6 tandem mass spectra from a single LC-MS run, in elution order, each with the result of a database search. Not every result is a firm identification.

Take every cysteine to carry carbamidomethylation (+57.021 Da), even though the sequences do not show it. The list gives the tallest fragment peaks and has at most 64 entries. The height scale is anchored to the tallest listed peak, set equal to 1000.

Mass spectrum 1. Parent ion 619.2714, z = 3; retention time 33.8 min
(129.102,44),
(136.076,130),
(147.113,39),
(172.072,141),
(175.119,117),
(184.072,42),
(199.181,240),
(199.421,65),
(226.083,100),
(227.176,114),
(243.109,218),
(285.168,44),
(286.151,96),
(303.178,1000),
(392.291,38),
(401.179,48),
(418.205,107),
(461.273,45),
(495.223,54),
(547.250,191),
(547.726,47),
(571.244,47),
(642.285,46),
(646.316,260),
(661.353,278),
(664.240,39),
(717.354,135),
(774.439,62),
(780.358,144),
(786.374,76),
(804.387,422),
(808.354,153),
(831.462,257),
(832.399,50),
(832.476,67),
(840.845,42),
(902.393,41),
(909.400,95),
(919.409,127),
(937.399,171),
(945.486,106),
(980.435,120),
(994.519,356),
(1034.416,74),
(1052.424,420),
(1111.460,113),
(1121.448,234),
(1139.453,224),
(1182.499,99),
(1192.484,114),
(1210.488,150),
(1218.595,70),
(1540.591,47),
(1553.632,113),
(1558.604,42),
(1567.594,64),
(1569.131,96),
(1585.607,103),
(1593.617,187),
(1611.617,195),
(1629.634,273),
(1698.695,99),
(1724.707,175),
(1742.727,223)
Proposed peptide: ILANTQEEDSAVEDQR plus a calcium ion in place of two protons (+37.947 Da), site not determined
Estimated probability: 90%
Other possibilities: none found
Interpreted peaks:
(129.102,44) <n/a>,
(136.076,130) <n/a>,
(147.113,39) <n/a>,
(172.072,141) <n/a>,
(175.119,117) <y1>,
(184.072,42) <n/a>,
(199.181,240) <a2>,
(199.421,65) <n/a>,
(226.083,100) <n/a>,
(227.176,114) <b2>,
(243.109,218) <n/a>,
(285.168,44) <y2-H2O>,
(286.151,96) <y2-NH3>,
(303.178,1000) <y2>,
(392.291,38) <n/a>,
(401.179,48) <y3-NH3>,
(418.205,107) <y3>,
(461.273,45) <n/a>,
(495.223,54) <n/a>,
(547.250,191) <y4>,
(547.726,47) <n/a>,
(571.244,47) <n/a>,
(642.285,46) <n/a>,
(646.316,260) <y5>,
(661.353,278) <n/a>,
(664.240,39) <n/a>,
(717.354,135) <y6>,
(774.439,62) <n/a>,
(780.358,144) <a7>,
(786.374,76) <y7-H2O>,
(804.387,422) <y7>,
(808.354,153) <b7>,
(831.462,257) <n/a>,
(832.399,50) <n/a>,
(832.476,67) <n/a>,
(840.845,42) <n/a>,
(902.393,41) <y8-NH3>,
(909.400,95) <a8>,
(919.409,127) <y8>,
(937.399,171) <b8>,
(945.486,106) <n/a>,
(980.435,120) <n/a>,
(994.519,356) <n/a>,
(1034.416,74) <b9-H2O>,
(1052.424,420) <b9>,
(1111.460,113) <a10>,
(1121.448,234) <b10-H2O>,
(1139.453,224) <b10>,
(1182.499,99) <a11>,
(1192.484,114) <b11-H2O>,
(1210.488,150) <b11>,
(1218.595,70) <n/a>,
(1540.591,47) <y13-H2O>,
(1553.632,113) <b14>,
(1558.604,42) <y13>,
(1567.594,64) <n/a>,
(1569.131,96) <n/a>,
(1585.607,103) <n/a>,
(1593.617,187) <n/a>,
(1611.617,195) <y14-H2O>,
(1629.634,273) <y14>,
(1698.695,99) <n/a>,
(1724.707,175) <y15-H2O>,
(1742.727,223) <y15>

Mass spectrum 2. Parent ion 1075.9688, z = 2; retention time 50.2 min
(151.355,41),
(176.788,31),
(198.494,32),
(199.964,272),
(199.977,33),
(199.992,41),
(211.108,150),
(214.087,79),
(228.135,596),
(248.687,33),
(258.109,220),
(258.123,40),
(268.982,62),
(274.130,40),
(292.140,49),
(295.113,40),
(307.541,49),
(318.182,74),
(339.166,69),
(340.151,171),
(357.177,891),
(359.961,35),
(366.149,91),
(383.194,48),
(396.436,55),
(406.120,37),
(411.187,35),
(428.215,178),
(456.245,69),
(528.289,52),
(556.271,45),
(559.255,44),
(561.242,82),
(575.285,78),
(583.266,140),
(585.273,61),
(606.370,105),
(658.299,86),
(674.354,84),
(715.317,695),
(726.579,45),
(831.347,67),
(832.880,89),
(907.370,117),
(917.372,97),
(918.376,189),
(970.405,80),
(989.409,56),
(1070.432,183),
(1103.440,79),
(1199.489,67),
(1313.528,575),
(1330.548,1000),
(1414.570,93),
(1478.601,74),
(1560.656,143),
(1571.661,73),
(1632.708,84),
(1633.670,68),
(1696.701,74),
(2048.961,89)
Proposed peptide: VQEVAFM(+15.99)PMNASDGPHYGAN
Estimated probability: 90%
Other possibilities: none found
PTMs: oxidation on M7
Formula: C92H135N25O31S2
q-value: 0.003
Interpreted peaks:
(151.355,41) <n/a>,
(176.788,31) <n/a>,
(198.494,32) <n/a>,
(199.964,272) <n/a>,
(199.977,33) <n/a>,
(199.992,41) <n/a>,
(211.108,150) <b2-NH3>,
(214.087,79) <n/a>,
(228.135,596) <b2>,
(248.687,33) <n/a>,
(258.109,220) <int QE>,
(258.123,40) <n/a>,
(268.982,62) <n/a>,
(274.130,40) <n/a>,
(292.140,49) <int GPH>,
(295.113,40) <int FM(+15.99)>,
(307.541,49) <n/a>,
(318.182,74) <int VAF>,
(339.166,69) <b3-H2O>,
(340.151,171) <b3-NH3>,
(357.177,891) <b3>,
(359.961,35) <n/a>,
(366.149,91) <int AFM(+15.99)>,
(383.194,48) <n/a>,
(396.436,55) <n/a>,
(406.120,37) <n/a>,
(411.187,35) <n/a>,
(428.215,178) <int QEVA>,
(456.245,69) <b4>,
(528.289,52) <n/a>,
(556.271,45) <n/a>,
(559.255,44) <n/a>,
(561.242,82) <y5>,
(575.285,78) <n/a>,
(583.266,140) <n/a>,
(585.273,61) <n/a>,
(606.370,105) <n/a>,
(658.299,86) <y6>,
(674.354,84) <b6>,
(715.317,695) <y7>,
(726.579,45) <n/a>,
(831.347,67) <n/a>,
(832.880,89) <n/a>,
(907.370,117) <n/a>,
(917.372,97) <y9>,
(918.376,189) <n/a>,
(970.405,80) <y10-H2O>,
(989.409,56) <n/a>,
(1070.432,183) <n/a>,
(1103.440,79) <n/a>,
(1199.489,67) <n/a>,
(1313.528,575) <y13-NH3>,
(1330.548,1000) <y13>,
(1414.570,93) <n/a>,
(1478.601,74) <n/a>,
(1560.656,143) <y15-CH4SO>,
(1571.661,73) <n/a>,
(1632.708,84) <n/a>,
(1633.670,68) <n/a>,
(1696.701,74) <n/a>,
(2048.961,89) <n/a>

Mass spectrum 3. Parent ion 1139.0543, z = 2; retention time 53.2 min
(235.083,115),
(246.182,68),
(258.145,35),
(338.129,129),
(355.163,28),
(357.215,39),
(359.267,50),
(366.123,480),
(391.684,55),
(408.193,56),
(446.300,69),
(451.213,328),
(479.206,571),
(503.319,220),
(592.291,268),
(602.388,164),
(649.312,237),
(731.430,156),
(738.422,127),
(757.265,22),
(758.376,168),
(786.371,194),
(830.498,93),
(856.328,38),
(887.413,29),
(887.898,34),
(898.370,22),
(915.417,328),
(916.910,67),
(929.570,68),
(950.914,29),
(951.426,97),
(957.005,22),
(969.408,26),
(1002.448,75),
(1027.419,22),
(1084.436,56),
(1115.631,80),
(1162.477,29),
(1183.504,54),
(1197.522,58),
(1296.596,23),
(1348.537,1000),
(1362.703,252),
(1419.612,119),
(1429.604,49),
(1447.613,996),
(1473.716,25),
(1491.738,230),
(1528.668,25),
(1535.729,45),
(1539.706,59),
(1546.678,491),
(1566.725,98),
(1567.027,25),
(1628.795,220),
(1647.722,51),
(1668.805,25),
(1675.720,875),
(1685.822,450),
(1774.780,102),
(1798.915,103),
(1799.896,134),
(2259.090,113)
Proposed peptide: HN(-17.03)MILGHESCGEVVEVGSLVK
Estimated probability: 70%
Other possibilities: none found
Interpreted peaks:
(235.083,115) <b2>,
(246.182,68) <y2>,
(258.145,35) <int GSL>,
(338.129,129) <a3>,
(355.163,28) <n/a>,
(357.215,39) <int VGSL>,
(359.267,50) <y3>,
(366.123,480) <b3>,
(391.684,55) <n/a>,
(408.193,56) <n/a>,
(446.300,69) <y4>,
(451.213,328) <a4>,
(479.206,571) <b4>,
(503.319,220) <y5>,
(592.291,268) <b5>,
(602.388,164) <y6>,
(649.312,237) <b6>,
(731.430,156) <y7>,
(738.422,127) <n/a>,
(757.265,22) <n/a>,
(758.376,168) <a7>,
(786.371,194) <b7>,
(830.498,93) <y8>,
(856.328,38) <n/a>,
(887.413,29) <n/a>,
(887.898,34) <b16^2>,
(898.370,22) <n/a>,
(915.417,328) <b8>,
(916.910,67) <n/a>,
(929.570,68) <y9>,
(950.914,29) <b18-H2O^2>,
(951.426,97) <n/a>,
(957.005,22) <n/a>,
(969.408,26) <n/a>,
(1002.448,75) <b9>,
(1027.419,22) <n/a>,
(1084.436,56) <n/a>,
(1115.631,80) <y11>,
(1162.477,29) <b10>,
(1183.504,54) <n/a>,
(1197.522,58) <n/a>,
(1296.596,23) <n/a>,
(1348.537,1000) <b12>,
(1362.703,252) <y13>,
(1419.612,119) <a13>,
(1429.604,49) <b13-H2O>,
(1447.613,996) <b13>,
(1473.716,25) <y14-H2O>,
(1491.738,230) <y14>,
(1528.668,25) <b14-H2O>,
(1535.729,45) <n/a>,
(1539.706,59) <n/a>,
(1546.678,491) <b14>,
(1566.725,98) <n/a>,
(1567.027,25) <n/a>,
(1628.795,220) <y15>,
(1647.722,51) <a15>,
(1668.805,25) <y16-NH3>,
(1675.720,875) <b15>,
(1685.822,450) <y16>,
(1774.780,102) <b16>,
(1798.915,103) <y17>,
(1799.896,134) <n/a>,
(2259.090,113) <n/a>

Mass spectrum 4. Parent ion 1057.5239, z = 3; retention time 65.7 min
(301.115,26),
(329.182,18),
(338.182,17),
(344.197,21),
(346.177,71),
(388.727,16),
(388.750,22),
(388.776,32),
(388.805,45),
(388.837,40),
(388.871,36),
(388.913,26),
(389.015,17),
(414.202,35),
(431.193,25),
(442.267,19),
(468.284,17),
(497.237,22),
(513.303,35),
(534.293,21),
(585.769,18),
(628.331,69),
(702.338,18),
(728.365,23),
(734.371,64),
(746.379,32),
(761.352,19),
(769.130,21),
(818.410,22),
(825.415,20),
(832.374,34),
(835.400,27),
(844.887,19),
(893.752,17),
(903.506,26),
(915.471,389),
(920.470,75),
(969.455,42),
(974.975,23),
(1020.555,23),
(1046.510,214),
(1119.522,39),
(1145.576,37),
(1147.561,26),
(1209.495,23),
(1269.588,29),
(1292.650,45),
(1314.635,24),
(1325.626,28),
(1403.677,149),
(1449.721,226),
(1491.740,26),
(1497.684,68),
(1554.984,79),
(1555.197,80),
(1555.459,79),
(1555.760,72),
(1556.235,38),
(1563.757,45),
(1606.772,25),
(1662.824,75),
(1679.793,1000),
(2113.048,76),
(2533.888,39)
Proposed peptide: QSSSVLMSHVDYVSSLPEGFVSVAETANTK selected as M+1
Estimated probability: 60%
Other possibilities: none found
Interpreted peaks:
(301.115,26) <n/a>,
(329.182,18) <n/a>,
(338.182,17) <n/a>,
(344.197,21) <y3-H2O>,
(346.177,71) <n/a>,
(388.727,16) <n/a>,
(388.750,22) <n/a>,
(388.776,32) <n/a>,
(388.805,45) <n/a>,
(388.837,40) <n/a>,
(388.871,36) <n/a>,
(388.913,26) <n/a>,
(389.015,17) <n/a>,
(414.202,35) <n/a>,
(431.193,25) <n/a>,
(442.267,19) <n/a>,
(468.284,17) <n/a>,
(497.237,22) <n/a>,
(513.303,35) <n/a>,
(534.293,21) <y5>,
(585.769,18) <n/a>,
(628.331,69) <n/a>,
(702.338,18) <n/a>,
(728.365,23) <n/a>,
(734.371,64) <y7>,
(746.379,32) <n/a>,
(761.352,19) <n/a>,
(769.130,21) <n/a>,
(818.410,22) <n/a>,
(825.415,20) <y16^2>,
(832.374,34) <n/a>,
(835.400,27) <n/a>,
(844.887,19) <n/a>,
(893.752,17) <n/a>,
(903.506,26) <n/a>,
(915.471,389) <n/a>,
(920.470,75) <y9>,
(969.455,42) <n/a>,
(974.975,23) <n/a>,
(1020.555,23) <n/a>,
(1046.510,214) <n/a>,
(1119.522,39) <n/a>,
(1145.576,37) <n/a>,
(1147.561,26) <n/a>,
(1209.495,23) <n/a>,
(1269.588,29) <n/a>,
(1292.650,45) <n/a>,
(1314.635,24) <n/a>,
(1325.626,28) <n/a>,
(1403.677,149) <n/a>,
(1449.721,226) <y14>,
(1491.740,26) <n/a>,
(1497.684,68) <n/a>,
(1554.984,79) <n/a>,
(1555.197,80) <n/a>,
(1555.459,79) <n/a>,
(1555.760,72) <n/a>,
(1556.235,38) <n/a>,
(1563.757,45) <n/a>,
(1606.772,25) <n/a>,
(1662.824,75) <n/a>,
(1679.793,1000) <n/a>,
(2113.048,76) <n/a>,
(2533.888,39) <n/a>

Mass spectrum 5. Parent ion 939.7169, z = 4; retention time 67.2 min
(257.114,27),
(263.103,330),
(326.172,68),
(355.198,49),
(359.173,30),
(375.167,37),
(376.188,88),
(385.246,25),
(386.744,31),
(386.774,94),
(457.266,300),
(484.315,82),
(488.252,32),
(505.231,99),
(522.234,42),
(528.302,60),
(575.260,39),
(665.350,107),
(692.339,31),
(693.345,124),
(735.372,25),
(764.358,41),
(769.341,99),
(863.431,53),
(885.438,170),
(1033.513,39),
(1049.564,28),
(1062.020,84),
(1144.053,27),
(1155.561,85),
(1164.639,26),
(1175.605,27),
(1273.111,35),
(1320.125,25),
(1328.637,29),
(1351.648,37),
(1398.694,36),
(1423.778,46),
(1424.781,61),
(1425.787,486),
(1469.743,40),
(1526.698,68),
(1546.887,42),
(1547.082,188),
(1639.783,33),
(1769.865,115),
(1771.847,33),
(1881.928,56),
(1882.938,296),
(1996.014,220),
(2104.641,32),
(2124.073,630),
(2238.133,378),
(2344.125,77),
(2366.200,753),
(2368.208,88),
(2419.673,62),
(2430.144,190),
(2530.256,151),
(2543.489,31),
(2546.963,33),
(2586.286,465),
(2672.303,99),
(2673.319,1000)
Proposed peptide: DFIEASFGTISGYGANGAIIHYAPRPETCATLEPK selected as M+2
Estimated probability: 85%
Other possibilities: none found
PTMs: only the fixed ones
Formula: C168H253N43O53S
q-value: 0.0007
Interpreted peaks:
(257.114,27) <n/a>,
(263.103,330) <b2>,
(326.172,68) <n/a>,
(355.198,49) <y3-H2O>,
(359.173,30) <n/a>,
(375.167,37) <n/a>,
(376.188,88) <b3>,
(385.246,25) <n/a>,
(386.744,31) <n/a>,
(386.774,94) <n/a>,
(457.266,300) <n/a>,
(484.315,82) <n/a>,
(488.252,32) <n/a>,
(505.231,99) <b4>,
(522.234,42) <n/a>,
(528.302,60) <n/a>,
(575.260,39) <n/a>,
(665.350,107) <n/a>,
(692.339,31) <n/a>,
(693.345,124) <n/a>,
(735.372,25) <y13^2>,
(764.358,41) <n/a>,
(769.341,99) <n/a>,
(863.431,53) <n/a>,
(885.438,170) <y15^2>,
(1033.513,39) <n/a>,
(1049.564,28) <n/a>,
(1062.020,84) <n/a>,
(1144.053,27) <n/a>,
(1155.561,85) <n/a>,
(1164.639,26) <n/a>,
(1175.605,27) <n/a>,
(1273.111,35) <n/a>,
(1320.125,25) <n/a>,
(1328.637,29) <y25-NH3^2>,
(1351.648,37) <n/a>,
(1398.694,36) <y12>,
(1423.778,46) <n/a>,
(1424.781,61) <n/a>,
(1425.787,486) <n/a>,
(1469.743,40) <y13>,
(1526.698,68) <n/a>,
(1546.887,42) <n/a>,
(1547.082,188) <n/a>,
(1639.783,33) <n/a>,
(1769.865,115) <y15>,
(1771.847,33) <n/a>,
(1881.928,56) <n/a>,
(1882.938,296) <y16>,
(1996.014,220) <y17>,
(2104.641,32) <n/a>,
(2124.073,630) <y19>,
(2238.133,378) <y20>,
(2344.125,77) <n/a>,
(2366.200,753) <y22>,
(2368.208,88) <n/a>,
(2419.673,62) <n/a>,
(2430.144,190) <n/a>,
(2530.256,151) <n/a>,
(2543.489,31) <n/a>,
(2546.963,33) <n/a>,
(2586.286,465) <y24>,
(2672.303,99) <n/a>,
(2673.319,1000) <y25>

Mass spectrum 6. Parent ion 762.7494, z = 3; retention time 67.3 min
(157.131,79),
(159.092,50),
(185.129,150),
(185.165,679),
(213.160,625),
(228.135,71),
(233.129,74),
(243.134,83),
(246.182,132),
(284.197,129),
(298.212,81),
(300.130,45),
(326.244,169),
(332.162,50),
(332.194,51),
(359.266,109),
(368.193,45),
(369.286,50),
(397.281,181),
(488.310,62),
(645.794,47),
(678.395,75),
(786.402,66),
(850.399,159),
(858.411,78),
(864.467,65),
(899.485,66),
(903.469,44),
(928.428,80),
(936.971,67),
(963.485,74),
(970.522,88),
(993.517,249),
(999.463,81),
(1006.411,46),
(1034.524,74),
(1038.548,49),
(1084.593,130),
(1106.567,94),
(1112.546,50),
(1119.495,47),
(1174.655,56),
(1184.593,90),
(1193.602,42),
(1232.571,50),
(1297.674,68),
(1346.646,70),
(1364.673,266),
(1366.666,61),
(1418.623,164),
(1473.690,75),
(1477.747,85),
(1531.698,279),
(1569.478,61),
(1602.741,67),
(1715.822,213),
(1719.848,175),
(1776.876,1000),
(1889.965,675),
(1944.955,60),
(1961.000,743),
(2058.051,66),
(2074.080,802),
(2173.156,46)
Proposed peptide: IVIALGGNALGNSPEEQLELVK with a sodium ion in place of a proton (+21.982 Da); the site is not settled
Estimated probability: 90%
Other possibilities: none found
Interpreted peaks:
(157.131,79) <n/a>,
(159.092,50) <n/a>,
(185.129,150) <int IA>,
(185.165,679) <a2>,
(213.160,625) <b2>,
(228.135,71) <int LGG>,
(233.129,74) <n/a>,
(243.134,83) <int LE>,
(246.182,132) <y2>,
(284.197,129) <int VIA>,
(298.212,81) <int IAL>,
(300.130,45) <int GGNA>,
(326.244,169) <b3>,
(332.162,50) <n/a>,
(332.194,51) <n/a>,
(359.266,109) <y3>,
(368.193,45) <n/a>,
(369.286,50) <a4>,
(397.281,181) <b4>,
(488.310,62) <y4>,
(645.794,47) <n/a>,
(678.395,75) <n/a>,
(786.402,66) <n/a>,
(850.399,159) <n/a>,
(858.411,78) <n/a>,
(864.467,65) <n/a>,
(899.485,66) <n/a>,
(903.469,44) <n/a>,
(928.428,80) <n/a>,
(936.971,67) <y18-NH3^2>,
(963.485,74) <n/a>,
(970.522,88) <n/a>,
(993.517,249) <n/a>,
(999.463,81) <n/a>,
(1006.411,46) <n/a>,
(1034.524,74) <n/a>,
(1038.548,49) <n/a>,
(1084.593,130) <n/a>,
(1106.567,94) <y9>,
(1112.546,50) <n/a>,
(1119.495,47) <n/a>,
(1174.655,56) <n/a>,
(1184.593,90) <n/a>,
(1193.602,42) <y10>,
(1232.571,50) <n/a>,
(1297.674,68) <n/a>,
(1346.646,70) <y12-H2O>,
(1364.673,266) <y12>,
(1366.666,61) <n/a>,
(1418.623,164) <n/a>,
(1473.690,75) <n/a>,
(1477.747,85) <y13>,
(1531.698,279) <n/a>,
(1569.478,61) <n/a>,
(1602.741,67) <n/a>,
(1715.822,213) <n/a>,
(1719.848,175) <y16>,
(1776.876,1000) <y17>,
(1889.965,675) <y18>,
(1944.955,60) <n/a>,
(1961.000,743) <y19>,
(2058.051,66) <n/a>,
(2074.080,802) <y20>,
(2173.156,46) <y21>

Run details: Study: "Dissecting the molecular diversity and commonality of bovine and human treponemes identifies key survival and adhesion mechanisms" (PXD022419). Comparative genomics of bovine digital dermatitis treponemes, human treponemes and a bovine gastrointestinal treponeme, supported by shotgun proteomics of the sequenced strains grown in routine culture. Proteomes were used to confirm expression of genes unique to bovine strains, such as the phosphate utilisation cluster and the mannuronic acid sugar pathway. Sample conditions: organism: Treponema phagedenis; material: cell pellet. The enzyme used for digestion was trypsin. Spectra were acquired on Q Exactive.